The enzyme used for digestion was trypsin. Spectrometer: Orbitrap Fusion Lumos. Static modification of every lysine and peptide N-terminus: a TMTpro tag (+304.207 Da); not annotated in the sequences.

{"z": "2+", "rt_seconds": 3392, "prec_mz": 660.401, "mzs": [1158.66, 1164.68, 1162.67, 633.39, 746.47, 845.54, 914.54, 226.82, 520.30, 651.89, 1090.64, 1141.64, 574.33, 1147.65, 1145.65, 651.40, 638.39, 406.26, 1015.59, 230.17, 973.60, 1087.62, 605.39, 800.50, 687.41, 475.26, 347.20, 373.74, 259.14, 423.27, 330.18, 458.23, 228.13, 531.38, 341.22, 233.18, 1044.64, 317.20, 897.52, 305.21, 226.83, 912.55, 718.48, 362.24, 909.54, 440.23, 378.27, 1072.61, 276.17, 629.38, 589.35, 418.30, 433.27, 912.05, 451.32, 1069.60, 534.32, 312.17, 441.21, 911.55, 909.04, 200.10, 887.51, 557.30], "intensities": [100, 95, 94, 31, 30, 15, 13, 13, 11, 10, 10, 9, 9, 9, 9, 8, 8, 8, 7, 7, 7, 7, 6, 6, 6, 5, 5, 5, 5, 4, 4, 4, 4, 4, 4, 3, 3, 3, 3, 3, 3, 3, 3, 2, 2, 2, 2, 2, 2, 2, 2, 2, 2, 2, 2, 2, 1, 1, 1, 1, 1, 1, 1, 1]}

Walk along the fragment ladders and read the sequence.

The precursor at m/z 660.401, charge 2+, has a neutral mass of 1318.787 Da.

y-ion series, C-terminus onward, starting at 19.018 (water plus a proton):
y2 276.17: +257.15 = a gap that may be R + T (this step gives no order)
y3 347.20: +71.03 = A
y4 475.26: +128.06 = Q
y5 574.33: +99.07 = V
y6 687.41: +113.08 = L/I
y7 800.50: +113.09 = L/I
y8 914.54: +114.04 = N
The whole peptide (MH+) lies 405.25 above the last y ion, matching T with the terminal +304.21

b series from the N-terminal end, starting value H+ (1.007):
b1 406.26: +405.25 = T with the terminal +304.21
b2 520.30: +114.04 = N
b3 633.39: +113.09 = L/I
b4 746.47: +113.08 = L/I
b5 845.54: +99.07 = V
b6 973.60: +128.06 = Q
b7 1044.64: +71.04 = A
Step from the final b ion to the whole peptide (MH+ - H2O): 257.14 = a gap that may be R + T (this step gives no order)

The steps fix TNLLVQA[257.15], where a mass stands for residues that they leave open. Mass does not tell L from I, so L stands for either.

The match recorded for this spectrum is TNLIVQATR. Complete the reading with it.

The gap of 257.15 is TR, calculated 257.149.
Its calculated mass is 1318.789 Da, and the precursor gives 1318.787.

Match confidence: 99%
Fragment matches:
  259.14 y2-17
  276.17 y2
  305.21 cleaved tag
  330.18 y3-17
  341.22 internal NLI
  347.20 y3
  378.27 a1
  406.26 b1
  458.23 y4-17
  475.26 y4
  520.30 b2
  557.30 y5-17
  574.33 y5
  605.39 a3
  633.39 b3
  651.40 prec-18(2+)
  651.89 prec-17(2+)
  687.41 y6
  718.48 a4
  746.47 b4
  800.50 y7
  845.54 b5
  897.52 y8-17
  914.54 y8
  973.60 b6
  1044.64 b7